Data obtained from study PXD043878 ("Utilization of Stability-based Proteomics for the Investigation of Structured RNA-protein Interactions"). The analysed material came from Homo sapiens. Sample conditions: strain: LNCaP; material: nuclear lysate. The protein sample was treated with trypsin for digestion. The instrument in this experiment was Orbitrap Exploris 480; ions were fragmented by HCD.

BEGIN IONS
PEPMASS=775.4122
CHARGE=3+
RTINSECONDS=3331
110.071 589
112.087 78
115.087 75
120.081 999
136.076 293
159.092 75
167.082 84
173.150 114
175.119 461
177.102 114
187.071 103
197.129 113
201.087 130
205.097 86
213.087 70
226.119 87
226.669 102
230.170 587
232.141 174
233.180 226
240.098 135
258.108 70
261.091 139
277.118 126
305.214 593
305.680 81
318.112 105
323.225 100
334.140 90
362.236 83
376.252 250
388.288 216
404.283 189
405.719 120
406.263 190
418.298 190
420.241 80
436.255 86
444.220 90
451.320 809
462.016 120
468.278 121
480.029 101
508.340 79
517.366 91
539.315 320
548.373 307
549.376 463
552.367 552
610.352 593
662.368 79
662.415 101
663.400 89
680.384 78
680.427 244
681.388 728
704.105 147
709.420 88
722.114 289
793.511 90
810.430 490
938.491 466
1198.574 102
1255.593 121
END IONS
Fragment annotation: 451.320 = y1; 552.367 = y2; 680.427 = y3; 793.511 = y4; 376.252 = b1; 539.315 = b2; 610.352 = b3; 681.388 = b4; 810.430 = b5; 938.491 = b6; 1198.574 = b8; 1255.593 = b9; 662.415 = y3-H2O; 663.400 = y3-NH3; 177.102 = internal-GF-CO; 187.071 = internal-EG; 201.087 = internal-AE; 205.097 = internal-GF; 240.098 = internal-EQ-H2O; 258.108 = internal-EQ; 261.091 = internal-ME; 277.118 = internal-FE; 318.112 = internal-MEG; 334.140 = internal-EGF; 120.081 = F immonium; 136.076 = Y immonium; 305.214 = tag ion
Best match: [+304.2071]-AYAAEQMEGFELQTK[+304.2071] (almost certain)
Modified residues: a TMTpro tag on the N-terminus and a TMTpro tag on K15
Chemical formula: C91[13C]14H164N20[15N]4O32S
Theoretical neutral mass: 2323.2015 Da
Residues the ladder does not order: M7-E8, F10-E11